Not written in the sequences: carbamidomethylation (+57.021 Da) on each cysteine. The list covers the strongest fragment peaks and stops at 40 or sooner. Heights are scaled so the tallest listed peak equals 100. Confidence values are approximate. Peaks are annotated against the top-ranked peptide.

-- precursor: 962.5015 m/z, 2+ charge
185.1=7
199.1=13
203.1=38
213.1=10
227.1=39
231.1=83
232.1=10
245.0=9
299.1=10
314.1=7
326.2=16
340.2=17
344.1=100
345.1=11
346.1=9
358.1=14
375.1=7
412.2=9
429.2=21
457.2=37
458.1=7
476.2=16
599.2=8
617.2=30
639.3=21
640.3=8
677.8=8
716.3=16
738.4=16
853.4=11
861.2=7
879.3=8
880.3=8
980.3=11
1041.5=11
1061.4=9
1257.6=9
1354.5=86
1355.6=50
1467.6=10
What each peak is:
  203.1 a2
  213.1 b2-H2O
  231.1 b2
  326.2 b3-H2O
  344.1 b3
  358.1 y3-NH3
  375.1 y3
  429.2 a4
  457.2 b4
  458.1 b4 M+1
  476.2 y4
  639.3 y5
  640.3 y5 M+1
  677.8 y12²⁺
  738.4 y6
  853.4 y7
  1041.5 y9
  1257.6 y11
  1354.5 y12
  1355.6 y12 M+1
  1467.6 y13
Potential peptides: {"MVILLPSESTDVYTVEK": "99%"}
Modified residues: none
Chemical formula: C86H142N18O29S
Calculated mass: 1922.9911 Da
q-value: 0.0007
Neutral mass: 1922.988 Da
Specificity: one end was not made by the enzyme
Order taken from the database: M1-V2, S7-E8, S9-T10, V15-K17

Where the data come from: The sample was digested using trypsin. Fragment ions were generated by HCD. Fragments were measured at unit resolution, so match them within 0.5 m/z.